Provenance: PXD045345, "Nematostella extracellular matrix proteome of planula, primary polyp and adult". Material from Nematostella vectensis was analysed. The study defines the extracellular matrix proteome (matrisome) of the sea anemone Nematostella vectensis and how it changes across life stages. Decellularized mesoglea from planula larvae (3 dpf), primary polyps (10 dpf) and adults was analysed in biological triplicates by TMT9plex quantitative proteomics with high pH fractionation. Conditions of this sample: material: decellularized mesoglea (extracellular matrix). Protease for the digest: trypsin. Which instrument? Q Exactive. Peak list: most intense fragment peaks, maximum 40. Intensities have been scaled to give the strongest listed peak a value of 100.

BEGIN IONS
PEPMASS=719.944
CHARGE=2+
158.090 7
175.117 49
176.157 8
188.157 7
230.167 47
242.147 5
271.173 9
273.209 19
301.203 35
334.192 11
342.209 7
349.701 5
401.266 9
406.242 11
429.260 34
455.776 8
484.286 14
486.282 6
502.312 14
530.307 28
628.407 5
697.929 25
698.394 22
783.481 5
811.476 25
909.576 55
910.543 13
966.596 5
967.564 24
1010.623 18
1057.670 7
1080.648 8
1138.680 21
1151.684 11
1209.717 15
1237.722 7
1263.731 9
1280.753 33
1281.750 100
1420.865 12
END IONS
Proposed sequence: [TMT6plex]-AQTPALVGLALR
P(correct): 99%
Molecular formula: C62[13C]4H116N17[15N]O17 | Backbone bonds with an ion: 10 of 11 | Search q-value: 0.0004 | Precursor neutral mass: 1437.873 Da
Annotation:
mz,ion
909.576,y9
175.117,y1
230.167,intact tag
301.203,b1
429.260,b2
530.307,b3
811.476,b6
967.564,b8
698.394,b5
1138.680,y11
273.209,a1
1010.623,y10
502.312,a3
910.543,b7
1151.684,b10
271.173,y2-NH3
401.266,a2
1080.648,b9
158.090,y1-NH3
342.209,y3-NH3
783.481,a6
242.147,GLA internal
628.407,y6